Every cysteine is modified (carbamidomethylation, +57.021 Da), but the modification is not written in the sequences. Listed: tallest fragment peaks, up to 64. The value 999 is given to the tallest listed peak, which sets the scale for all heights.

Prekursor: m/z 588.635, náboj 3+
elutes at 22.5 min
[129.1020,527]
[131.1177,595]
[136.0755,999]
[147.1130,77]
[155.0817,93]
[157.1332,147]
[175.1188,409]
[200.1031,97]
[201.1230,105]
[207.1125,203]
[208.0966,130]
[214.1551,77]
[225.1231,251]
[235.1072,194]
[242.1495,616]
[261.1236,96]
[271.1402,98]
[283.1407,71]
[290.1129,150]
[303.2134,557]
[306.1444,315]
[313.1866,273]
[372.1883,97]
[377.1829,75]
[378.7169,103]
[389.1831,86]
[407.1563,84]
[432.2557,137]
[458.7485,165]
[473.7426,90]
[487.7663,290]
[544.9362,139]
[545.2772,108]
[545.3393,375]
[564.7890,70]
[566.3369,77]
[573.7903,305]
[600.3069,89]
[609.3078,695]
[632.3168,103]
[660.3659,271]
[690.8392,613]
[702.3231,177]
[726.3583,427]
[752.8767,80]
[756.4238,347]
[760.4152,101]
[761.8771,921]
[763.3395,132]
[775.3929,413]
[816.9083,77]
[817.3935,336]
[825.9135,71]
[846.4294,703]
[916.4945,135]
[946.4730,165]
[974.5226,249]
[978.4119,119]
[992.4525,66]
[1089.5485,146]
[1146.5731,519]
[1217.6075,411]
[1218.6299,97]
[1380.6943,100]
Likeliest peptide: LQAAYAGDKADDIQ(deam)KR (99%)
Mods: deamidation on Q14 | Theoretical neutral mass: 1762.8850 Da | Cleavages seen: 15 of 15 | Source protein: Spectrin beta chain, non-erythrocytic 1 (SPTBN1, Q01082) | Location: 1870-1885 | Order not shown by the fragments: none
Labelled peaks: 136.0755 -> immonium Y | 175.1188 -> y1 | 200.1031 -> internal QA | 207.1125 -> internal AY-CO | 214.1551 -> a2 | 225.1231 -> b2-NH3 | 235.1072 -> internal AY | 242.1495 -> b2 | 271.1402 -> internal QAA | 303.2134 -> y2 | 306.1444 -> internal AAY | 313.1866 -> b3 | 372.1883 -> internal AGDK | 377.1829 -> internal AAYA | 407.1563 -> internal YAGD | 432.2557 -> y3 | 487.7663 -> y8^2 | 545.2772 -> y9^2 | 545.3393 -> y4 | 564.7890 -> y10-H2O^2 | 573.7903 -> y10^2 | 600.3069 -> b6-H2O | 609.3078 -> y11^2 | 660.3659 -> y5 | 690.8392 -> y12^2 | 726.3583 -> y13^2 | 752.8767 -> y14-H2O^2 | 761.8771 -> y14^2 | 775.3929 -> y6 | 816.9083 -> y15-H2O^2 | 817.3935 -> y15-NH3^2 | 825.9135 -> y15^2 | 846.4294 -> y7 | 974.5226 -> y8 | 1089.5485 -> y9 | 1146.5731 -> y10 | 1217.6075 -> y11

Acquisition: The sample was obtained from Homo sapiens. Sample details: clinical group: histologically normal; time: fetal; material: heart; extract: basic reversed-phase peptide fractionation; method: basic reversed-phase fractionation, LTQ Orbitrap Elite; fraction: 05. Proteins were proteolysed with trypsin. The peptide ions were fragmented by HCD.